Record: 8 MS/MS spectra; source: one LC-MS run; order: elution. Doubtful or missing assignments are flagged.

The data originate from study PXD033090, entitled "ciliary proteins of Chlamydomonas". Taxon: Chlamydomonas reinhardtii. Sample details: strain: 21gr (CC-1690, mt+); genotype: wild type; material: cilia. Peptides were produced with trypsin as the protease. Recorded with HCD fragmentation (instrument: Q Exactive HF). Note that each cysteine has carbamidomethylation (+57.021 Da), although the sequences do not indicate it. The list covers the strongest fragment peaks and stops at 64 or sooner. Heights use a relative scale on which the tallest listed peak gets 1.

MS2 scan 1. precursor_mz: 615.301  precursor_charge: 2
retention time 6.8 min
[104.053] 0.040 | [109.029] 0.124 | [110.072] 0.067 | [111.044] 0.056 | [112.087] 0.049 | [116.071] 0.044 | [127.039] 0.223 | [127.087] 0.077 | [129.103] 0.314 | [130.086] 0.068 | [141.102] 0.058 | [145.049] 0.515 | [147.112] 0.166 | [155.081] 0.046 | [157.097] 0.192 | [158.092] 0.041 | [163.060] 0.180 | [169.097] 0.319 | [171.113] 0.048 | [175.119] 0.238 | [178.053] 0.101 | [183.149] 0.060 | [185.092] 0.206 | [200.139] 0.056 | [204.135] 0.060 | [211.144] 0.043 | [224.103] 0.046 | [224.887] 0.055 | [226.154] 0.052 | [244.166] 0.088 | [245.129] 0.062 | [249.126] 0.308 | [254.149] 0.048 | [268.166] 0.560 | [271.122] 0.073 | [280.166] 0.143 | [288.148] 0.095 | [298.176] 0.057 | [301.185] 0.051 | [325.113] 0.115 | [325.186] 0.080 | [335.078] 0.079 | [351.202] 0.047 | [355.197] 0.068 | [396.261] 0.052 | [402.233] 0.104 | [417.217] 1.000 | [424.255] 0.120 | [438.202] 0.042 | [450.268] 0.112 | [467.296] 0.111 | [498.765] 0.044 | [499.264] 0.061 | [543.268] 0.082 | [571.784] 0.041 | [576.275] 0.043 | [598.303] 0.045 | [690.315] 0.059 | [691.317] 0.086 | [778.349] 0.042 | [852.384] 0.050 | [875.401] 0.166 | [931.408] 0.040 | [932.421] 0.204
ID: SPLGPSGGGGGGGSGK via the M+1 peak
Assignment confidence: 0.90
Share of listed intensity explained: 18%
Fragment assignments: 129.10 -> y1-H2O, 130.09 -> y1-NH3, 147.11 -> y1, 157.10 -> a2, 185.09 -> b2, 204.14 -> y2, 280.17 -> b3-H2O, 298.18 -> b3, 355.20 -> b4, 576.28 -> y8, 690.32 -> y10, 691.32 -> y10 M+1

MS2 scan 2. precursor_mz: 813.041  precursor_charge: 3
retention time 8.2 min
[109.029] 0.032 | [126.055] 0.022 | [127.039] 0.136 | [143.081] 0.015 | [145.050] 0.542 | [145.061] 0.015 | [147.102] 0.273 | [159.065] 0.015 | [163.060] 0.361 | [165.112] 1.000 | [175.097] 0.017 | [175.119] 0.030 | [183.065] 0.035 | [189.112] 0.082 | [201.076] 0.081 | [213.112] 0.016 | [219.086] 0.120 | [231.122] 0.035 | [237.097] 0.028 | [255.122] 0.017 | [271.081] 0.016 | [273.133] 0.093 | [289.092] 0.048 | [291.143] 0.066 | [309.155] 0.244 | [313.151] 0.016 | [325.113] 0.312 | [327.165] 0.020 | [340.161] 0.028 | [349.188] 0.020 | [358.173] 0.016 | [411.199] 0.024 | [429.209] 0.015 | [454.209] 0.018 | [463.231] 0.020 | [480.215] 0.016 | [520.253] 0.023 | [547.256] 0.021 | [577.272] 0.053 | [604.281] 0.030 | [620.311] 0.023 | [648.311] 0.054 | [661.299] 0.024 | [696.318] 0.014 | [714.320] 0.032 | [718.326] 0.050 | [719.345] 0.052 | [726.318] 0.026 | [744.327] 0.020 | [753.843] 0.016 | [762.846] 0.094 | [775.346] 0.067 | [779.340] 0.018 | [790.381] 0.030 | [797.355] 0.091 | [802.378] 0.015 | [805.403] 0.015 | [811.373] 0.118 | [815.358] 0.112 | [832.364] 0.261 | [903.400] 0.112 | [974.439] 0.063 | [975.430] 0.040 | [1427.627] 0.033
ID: ATGGAAGGSGGAPPPGGGGGAAAGGGGGGNSNR via the M+1 peak
Assignment confidence: 0.90
Share of listed intensity explained: 30%
Fragment assignments: 175.12 -> y1, 309.16 -> internal-PPGG, 340.16 -> b5-H2O, 349.19 -> internal-PPPG, 358.17 -> b5, 411.20 -> b6-H2O, 429.21 -> b6, 463.23 -> internal-PPPGGG, 547.26 -> y5, 604.28 -> y6, 661.30 -> y7, 714.32 -> y19(2+), 718.33 -> y8, 726.32 -> b11-H2O, 744.33 -> b11, 753.84 -> y20-H2O(2+), 762.85 -> y20(2+), 775.35 -> y9, 797.36 -> b12-H2O, 802.38 -> y21-H2O(2+), 811.37 -> y21(2+), 815.36 -> b12, 832.36 -> y10, 903.40 -> y11, 974.44 -> y12, 1427.63 -> y19

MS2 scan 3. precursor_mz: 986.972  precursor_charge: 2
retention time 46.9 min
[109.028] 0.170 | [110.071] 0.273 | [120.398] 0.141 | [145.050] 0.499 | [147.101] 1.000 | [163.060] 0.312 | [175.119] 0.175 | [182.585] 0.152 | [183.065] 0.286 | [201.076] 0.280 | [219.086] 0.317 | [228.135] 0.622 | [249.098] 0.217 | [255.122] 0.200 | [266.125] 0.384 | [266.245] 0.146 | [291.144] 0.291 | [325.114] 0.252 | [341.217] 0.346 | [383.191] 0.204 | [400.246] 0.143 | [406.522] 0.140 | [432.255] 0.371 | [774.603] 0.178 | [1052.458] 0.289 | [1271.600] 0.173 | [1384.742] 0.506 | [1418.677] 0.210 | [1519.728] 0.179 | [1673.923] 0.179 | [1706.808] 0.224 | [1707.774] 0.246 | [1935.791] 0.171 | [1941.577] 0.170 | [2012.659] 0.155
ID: HQSTTFGVAGGGGGGGPDGLSR via the M+1 peak
Assignment confidence: 0.60
Fragment assignments: 110.07 -> imm. H, 175.12 -> y1, 249.10 -> b2-NH3, 266.13 -> b2, 432.26 -> y4, 1706.81 -> y20

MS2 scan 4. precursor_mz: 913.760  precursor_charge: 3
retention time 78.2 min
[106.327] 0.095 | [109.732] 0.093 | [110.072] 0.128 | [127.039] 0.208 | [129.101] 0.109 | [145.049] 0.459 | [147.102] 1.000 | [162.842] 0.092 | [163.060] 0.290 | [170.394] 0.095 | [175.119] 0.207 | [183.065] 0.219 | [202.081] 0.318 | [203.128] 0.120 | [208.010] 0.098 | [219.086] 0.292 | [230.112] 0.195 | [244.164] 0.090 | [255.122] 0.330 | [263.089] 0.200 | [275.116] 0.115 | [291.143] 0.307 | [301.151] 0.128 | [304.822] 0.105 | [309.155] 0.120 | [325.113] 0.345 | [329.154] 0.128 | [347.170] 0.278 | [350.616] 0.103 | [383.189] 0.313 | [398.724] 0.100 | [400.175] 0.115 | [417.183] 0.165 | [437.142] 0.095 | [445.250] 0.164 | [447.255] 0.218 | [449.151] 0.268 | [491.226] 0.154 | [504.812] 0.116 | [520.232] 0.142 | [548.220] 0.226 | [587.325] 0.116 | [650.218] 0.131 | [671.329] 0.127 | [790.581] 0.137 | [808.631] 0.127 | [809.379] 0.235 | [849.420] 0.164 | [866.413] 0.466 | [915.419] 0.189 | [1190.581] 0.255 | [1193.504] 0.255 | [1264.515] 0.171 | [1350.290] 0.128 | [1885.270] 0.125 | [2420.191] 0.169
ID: TQALGAEASTSSMGGAGAGGGGGGGGFAAAQAR via the M+1 peak
Assignment confidence: 0.60
Fragment assignments: 175.12 -> y1, 230.11 -> b2, 301.15 -> b3, 445.25 -> y4, 587.33 -> y6, 671.33 -> b7, 809.38 -> y21-NH3(2+), 1190.58 -> y15

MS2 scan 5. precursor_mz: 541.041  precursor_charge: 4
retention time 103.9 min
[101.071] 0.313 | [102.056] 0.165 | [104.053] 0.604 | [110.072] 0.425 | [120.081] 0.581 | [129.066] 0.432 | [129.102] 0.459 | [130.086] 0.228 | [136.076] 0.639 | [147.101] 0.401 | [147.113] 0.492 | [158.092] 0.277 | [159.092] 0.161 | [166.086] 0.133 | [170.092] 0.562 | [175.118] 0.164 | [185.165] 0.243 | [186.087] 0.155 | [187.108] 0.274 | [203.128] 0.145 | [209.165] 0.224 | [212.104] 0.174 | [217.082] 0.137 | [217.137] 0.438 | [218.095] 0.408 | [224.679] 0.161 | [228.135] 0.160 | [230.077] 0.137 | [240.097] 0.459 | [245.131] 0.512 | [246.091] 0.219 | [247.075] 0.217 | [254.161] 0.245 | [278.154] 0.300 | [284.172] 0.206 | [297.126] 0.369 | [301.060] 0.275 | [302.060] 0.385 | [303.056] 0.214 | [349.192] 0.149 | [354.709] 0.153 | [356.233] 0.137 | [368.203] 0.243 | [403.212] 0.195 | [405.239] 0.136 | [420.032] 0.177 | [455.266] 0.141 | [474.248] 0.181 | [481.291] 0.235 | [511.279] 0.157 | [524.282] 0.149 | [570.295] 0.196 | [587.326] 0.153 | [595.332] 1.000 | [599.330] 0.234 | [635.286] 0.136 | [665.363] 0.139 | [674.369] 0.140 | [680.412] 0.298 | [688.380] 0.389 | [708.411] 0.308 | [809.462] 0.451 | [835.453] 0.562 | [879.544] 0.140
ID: RPNLNLQNAGGDTPLHLAMK via the M+1 peak
Assignment confidence: 0.99
Share of listed intensity explained: 36%
Fragment assignments: 101.07 -> imm. Q, 104.05 -> imm. M, 110.07 -> imm. H, 129.10 -> y1-H2O, 130.09 -> y1-NH3, 147.11 -> y1, 186.09 -> internal-AGG, 230.08 -> internal-GGD, 254.16 -> b2, 278.15 -> y2, 349.19 -> y3, 354.71 -> b6(2+), 368.20 -> b3, 405.24 -> y7(2+), 481.29 -> b4, 511.28 -> b9(2+), 570.30 -> y11(2+), 595.33 -> b5, 599.33 -> y5, 708.41 -> b6, 809.46 -> y7

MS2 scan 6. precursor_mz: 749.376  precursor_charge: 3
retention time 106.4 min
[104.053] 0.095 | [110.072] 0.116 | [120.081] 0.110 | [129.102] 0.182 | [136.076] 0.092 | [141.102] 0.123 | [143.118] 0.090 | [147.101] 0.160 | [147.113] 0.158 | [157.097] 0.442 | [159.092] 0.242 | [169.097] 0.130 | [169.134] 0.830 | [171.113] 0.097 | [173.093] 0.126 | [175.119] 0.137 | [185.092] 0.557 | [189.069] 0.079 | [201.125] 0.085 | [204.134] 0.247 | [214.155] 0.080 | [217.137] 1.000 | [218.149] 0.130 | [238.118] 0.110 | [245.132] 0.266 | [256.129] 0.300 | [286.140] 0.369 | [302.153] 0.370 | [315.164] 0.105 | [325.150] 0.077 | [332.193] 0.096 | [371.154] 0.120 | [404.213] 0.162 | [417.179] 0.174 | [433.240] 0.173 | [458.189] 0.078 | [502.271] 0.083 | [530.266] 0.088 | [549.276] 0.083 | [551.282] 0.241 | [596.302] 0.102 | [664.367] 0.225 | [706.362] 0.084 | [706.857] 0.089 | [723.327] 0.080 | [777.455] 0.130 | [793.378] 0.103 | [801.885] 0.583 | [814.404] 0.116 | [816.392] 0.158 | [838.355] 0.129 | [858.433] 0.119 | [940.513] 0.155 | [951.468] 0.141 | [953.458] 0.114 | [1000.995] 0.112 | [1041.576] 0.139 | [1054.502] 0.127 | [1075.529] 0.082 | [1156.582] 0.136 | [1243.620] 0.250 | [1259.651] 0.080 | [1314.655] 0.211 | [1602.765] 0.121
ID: IMGLDLPSGGHLTHGYYTQGK via the M+1 peak
Assignment confidence: 0.99
Share of listed intensity explained: 45%
Fragment assignments: 104.05 -> imm. M, 110.07 -> imm. H, 129.10 -> y1-H2O, 136.08 -> imm. Y, 147.11 -> y1, 204.13 -> y2, 217.14 -> a2, 245.13 -> b2, 286.14 -> internal-GLD, 302.15 -> b3, 315.16 -> y3-NH3, 332.19 -> y3, 417.18 -> internal-MGLD, 433.24 -> y4, 502.27 -> a5, 530.27 -> b5, 549.28 -> internal-PSGGHL, 596.30 -> y5, 706.36 -> b14-H2O(2+), 706.86 -> b14-H2O(2+) M+1, 793.38 -> y15-NH3(2+), 801.89 -> y15(2+), 816.39 -> y7, 858.43 -> y16(2+), 1001.00 -> y19(2+), 1054.50 -> y9, 1602.77 -> y15

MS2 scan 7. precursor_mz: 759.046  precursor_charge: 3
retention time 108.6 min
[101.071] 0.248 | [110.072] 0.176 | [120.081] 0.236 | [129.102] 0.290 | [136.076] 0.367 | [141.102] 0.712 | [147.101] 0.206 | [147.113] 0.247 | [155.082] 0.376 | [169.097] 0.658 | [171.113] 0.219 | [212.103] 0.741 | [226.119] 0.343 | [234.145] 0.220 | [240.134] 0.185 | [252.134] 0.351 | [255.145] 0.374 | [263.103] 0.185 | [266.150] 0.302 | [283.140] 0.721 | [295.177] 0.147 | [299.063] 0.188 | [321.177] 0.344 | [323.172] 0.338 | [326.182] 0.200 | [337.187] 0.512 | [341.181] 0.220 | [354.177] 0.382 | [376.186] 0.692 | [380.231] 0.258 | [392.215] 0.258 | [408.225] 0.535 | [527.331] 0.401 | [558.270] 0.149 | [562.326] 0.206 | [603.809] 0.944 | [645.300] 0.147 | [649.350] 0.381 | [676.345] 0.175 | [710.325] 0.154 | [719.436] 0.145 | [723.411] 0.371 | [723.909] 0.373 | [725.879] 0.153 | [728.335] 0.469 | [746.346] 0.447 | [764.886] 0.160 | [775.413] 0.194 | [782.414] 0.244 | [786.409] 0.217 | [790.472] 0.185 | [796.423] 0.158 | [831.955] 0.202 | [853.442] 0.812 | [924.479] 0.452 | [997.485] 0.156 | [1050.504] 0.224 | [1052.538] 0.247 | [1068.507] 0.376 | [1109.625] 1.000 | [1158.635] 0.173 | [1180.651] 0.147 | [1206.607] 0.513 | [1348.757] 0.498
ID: TPQFGGASPPGAPGGAAGFSGLASSK via the M+1 peak
Assignment confidence: 0.99
Share of listed intensity explained: 49%
Fragment assignments: 101.07 -> imm. Q, 120.08 -> imm. F, 129.10 -> y1-H2O, 147.11 -> y1, 171.11 -> a2, 212.10 -> internal-PGG, 226.12 -> internal-PGA, 234.15 -> y2, 252.13 -> internal-PPG, 283.14 -> internal-GAPG, 321.18 -> y3, 323.17 -> internal-PPGA, 354.18 -> internal-PGGAA, 392.22 -> y4, 558.27 -> internal-PQFGGA, 562.33 -> y6, 603.81 -> y14(2+), 649.35 -> y7, 728.34 -> b8-H2O, 746.35 -> b8, 764.89 -> y18(2+), 796.42 -> y8, 853.44 -> y9, 924.48 -> y10, 997.49 -> b11, 1050.50 -> b12-H2O, 1052.54 -> y12, 1068.51 -> b12, 1206.61 -> y14

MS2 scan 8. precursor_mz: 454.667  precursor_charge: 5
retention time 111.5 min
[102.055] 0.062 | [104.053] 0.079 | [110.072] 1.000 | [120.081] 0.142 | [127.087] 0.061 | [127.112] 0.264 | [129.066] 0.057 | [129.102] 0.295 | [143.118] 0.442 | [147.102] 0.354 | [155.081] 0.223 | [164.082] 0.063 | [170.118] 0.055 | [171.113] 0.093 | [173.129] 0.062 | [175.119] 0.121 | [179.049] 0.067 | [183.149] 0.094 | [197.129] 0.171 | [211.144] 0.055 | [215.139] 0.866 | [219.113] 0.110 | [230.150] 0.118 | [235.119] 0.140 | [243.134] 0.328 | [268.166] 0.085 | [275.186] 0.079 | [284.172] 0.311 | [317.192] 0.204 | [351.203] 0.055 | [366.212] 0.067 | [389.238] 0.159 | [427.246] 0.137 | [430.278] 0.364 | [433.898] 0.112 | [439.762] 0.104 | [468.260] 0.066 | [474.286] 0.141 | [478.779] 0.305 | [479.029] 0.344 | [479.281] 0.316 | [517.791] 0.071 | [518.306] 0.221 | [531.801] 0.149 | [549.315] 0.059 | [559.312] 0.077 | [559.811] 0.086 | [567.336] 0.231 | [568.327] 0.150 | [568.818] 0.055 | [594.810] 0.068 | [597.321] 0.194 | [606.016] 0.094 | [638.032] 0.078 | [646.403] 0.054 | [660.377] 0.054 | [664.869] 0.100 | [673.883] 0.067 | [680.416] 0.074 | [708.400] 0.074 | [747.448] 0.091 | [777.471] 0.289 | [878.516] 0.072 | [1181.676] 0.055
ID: IEIPGLTKPHGFVTPLHLAAR via the M+2 peak
Assignment confidence: 0.99
Share of listed intensity explained: 55%
Fragment assignments: 102.06 -> imm. E, 110.07 -> imm. H, 120.08 -> imm. F, 127.09 -> internal-PG-CO, 143.12 -> internal-GL-CO, 155.08 -> internal-PG, 171.11 -> internal-GL, 175.12 -> y1, 183.15 -> internal-IP-CO, 211.14 -> internal-IP, 215.14 -> a2, 230.15 -> internal-TK, 235.12 -> internal-PH, 243.13 -> b2, 268.17 -> internal-IPG, 284.17 -> y5(2+), 317.19 -> y3, 389.24 -> y7(2+), 430.28 -> y4, 439.76 -> y8(2+), 567.34 -> y5, 638.03 -> y18(3+), 680.42 -> y6, 708.40 -> y13(2+), 777.47 -> y7, 878.52 -> y8, 1181.68 -> y11